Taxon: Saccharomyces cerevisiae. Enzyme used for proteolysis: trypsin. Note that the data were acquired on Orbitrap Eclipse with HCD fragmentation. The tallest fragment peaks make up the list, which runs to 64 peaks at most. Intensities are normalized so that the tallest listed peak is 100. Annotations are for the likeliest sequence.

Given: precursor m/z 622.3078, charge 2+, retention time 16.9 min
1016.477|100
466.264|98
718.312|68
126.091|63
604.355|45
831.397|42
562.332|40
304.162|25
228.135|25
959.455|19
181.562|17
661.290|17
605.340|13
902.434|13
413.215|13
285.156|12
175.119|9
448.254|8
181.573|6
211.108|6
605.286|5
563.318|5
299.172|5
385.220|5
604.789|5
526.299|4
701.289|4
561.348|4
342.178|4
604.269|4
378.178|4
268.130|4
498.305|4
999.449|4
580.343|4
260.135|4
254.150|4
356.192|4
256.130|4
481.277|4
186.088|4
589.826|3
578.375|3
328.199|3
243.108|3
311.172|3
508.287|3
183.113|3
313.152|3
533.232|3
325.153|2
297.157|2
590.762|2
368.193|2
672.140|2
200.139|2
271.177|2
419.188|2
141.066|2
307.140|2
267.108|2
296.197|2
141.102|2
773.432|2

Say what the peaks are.
| m/z | ion |
|---|---|
| 126.091 | K(ac)-NH3 immonium |
| 175.119 | y1 |
| 186.088 | int. AN |
| 200.139 | a2 |
| 211.108 | b2-NH3 |
| 228.135 | b2 |
| 243.108 | int. GAN |
| 268.130 | b3-NH3 |
| 285.156 | b3 |
| 299.172 | int. GGAL |
| 304.162 | y2 |
| 325.153 | b4-NH3 |
| 342.178 | b4 |
| 356.192 | b9++ |
| 385.220 | a5 |
| 413.215 | b5 |
| 419.188 | y3 |
| 498.305 | a6 |
| 508.287 | b6-H2O |
| 526.299 | b6 |
| 533.232 | y4 |
| 604.269 | y5 |
| 661.290 | y6 |
| 701.289 | y7-NH3 |
| 718.312 | y7 |
| 831.397 | y8 |
| 902.434 | y9 |
| 959.455 | y10 |
| 999.449 | y11-NH3 |
| 1016.477 | y11 |

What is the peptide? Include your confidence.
{"GK(ac)GGALGGANDER": "98%"}

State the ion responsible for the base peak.
Peak m/z 1016.477 -> y11: the last 11 residues (GGALGGANDER), charge 1+.

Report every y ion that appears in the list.
y1, y2, y3, y4, y5, y6, y7, y8, y9, y10 and y11.

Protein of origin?
Mitochondrial inner membrane m-AAA protease component YTA10 (AFG3, P39925), residues 397 to 409.

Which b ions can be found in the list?
b2, b3, b4, b5, b6 and b9.